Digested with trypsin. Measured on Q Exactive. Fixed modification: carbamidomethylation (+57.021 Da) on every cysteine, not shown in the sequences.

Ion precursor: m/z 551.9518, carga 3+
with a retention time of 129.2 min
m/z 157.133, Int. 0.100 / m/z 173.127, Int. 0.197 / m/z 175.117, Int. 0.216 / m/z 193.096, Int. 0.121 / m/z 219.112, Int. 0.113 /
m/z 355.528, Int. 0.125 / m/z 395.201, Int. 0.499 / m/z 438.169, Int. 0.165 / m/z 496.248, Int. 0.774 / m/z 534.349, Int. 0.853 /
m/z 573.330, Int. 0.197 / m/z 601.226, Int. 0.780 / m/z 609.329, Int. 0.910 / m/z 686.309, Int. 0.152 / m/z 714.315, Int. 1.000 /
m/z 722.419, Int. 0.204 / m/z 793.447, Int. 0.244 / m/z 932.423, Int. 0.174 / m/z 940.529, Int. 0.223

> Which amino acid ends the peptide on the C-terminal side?
Arginine (R).

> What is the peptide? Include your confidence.
HGGADYIFALLTGYR (0.99)

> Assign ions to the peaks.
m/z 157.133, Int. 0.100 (unknown) / m/z 173.127, Int. 0.197 (unknown) / m/z 175.117, Int. 0.216 (y1) / m/z 193.096, Int. 0.121 (unknown) / m/z 219.112, Int. 0.113 (int FA) /
m/z 355.528, Int. 0.125 (unknown) / m/z 395.201, Int. 0.499 (y3) / m/z 438.169, Int. 0.165 (b5) / m/z 496.248, Int. 0.774 (y4) / m/z 534.349, Int. 0.853 (unknown) /
m/z 573.330, Int. 0.197 (unknown) / m/z 601.226, Int. 0.780 (b6) / m/z 609.329, Int. 0.910 (y5) / m/z 686.309, Int. 0.152 (unknown) / m/z 714.315, Int. 1.000 (b7) /
m/z 722.419, Int. 0.204 (y6) / m/z 793.447, Int. 0.244 (y7) / m/z 932.423, Int. 0.174 (b9) / m/z 940.529, Int. 0.223 (y8)

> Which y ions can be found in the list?
y1, y3, y4, y5, y6, y7 and y8.